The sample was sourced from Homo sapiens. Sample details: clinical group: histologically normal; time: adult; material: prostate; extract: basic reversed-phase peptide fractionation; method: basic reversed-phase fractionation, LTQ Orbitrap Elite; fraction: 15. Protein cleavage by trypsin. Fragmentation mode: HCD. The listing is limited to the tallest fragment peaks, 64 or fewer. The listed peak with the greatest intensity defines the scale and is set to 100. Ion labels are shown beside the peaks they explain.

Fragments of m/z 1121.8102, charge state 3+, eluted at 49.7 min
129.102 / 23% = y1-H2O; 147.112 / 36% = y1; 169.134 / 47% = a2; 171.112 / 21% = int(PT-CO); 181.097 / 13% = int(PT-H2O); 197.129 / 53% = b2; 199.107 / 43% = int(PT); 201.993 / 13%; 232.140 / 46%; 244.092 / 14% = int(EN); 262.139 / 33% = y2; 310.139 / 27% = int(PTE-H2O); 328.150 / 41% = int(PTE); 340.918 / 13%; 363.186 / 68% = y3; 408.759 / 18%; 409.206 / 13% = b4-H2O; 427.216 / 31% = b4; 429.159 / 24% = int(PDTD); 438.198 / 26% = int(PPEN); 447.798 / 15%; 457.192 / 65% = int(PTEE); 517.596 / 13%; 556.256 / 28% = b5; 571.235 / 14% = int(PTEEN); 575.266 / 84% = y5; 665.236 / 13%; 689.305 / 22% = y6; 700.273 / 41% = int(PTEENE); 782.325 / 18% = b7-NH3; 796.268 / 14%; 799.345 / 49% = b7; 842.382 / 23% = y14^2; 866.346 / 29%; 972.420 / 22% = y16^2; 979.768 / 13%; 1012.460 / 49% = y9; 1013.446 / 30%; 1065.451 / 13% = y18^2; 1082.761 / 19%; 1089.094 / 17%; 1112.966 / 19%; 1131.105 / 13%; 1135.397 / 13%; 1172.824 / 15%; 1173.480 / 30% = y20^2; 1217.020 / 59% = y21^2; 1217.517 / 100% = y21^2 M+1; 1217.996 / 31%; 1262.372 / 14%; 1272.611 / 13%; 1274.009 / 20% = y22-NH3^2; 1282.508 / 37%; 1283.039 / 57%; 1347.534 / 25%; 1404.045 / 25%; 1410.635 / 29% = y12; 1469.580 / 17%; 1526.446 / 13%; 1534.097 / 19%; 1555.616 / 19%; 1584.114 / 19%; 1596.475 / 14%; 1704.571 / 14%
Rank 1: VPTEENEMSSEADMEC[Carbamidomethyl]LNQRPPENPDTDK isolated at M+1
Estimated probability: 90%
Elemental formula: C134H212N38O57S3
From protein: Heat shock protein 105 kDa (HSPH1, Q92598)
Protein's organism: Homo sapiens
Precursor neutral mass: 3362.409 Da (M+1 peak)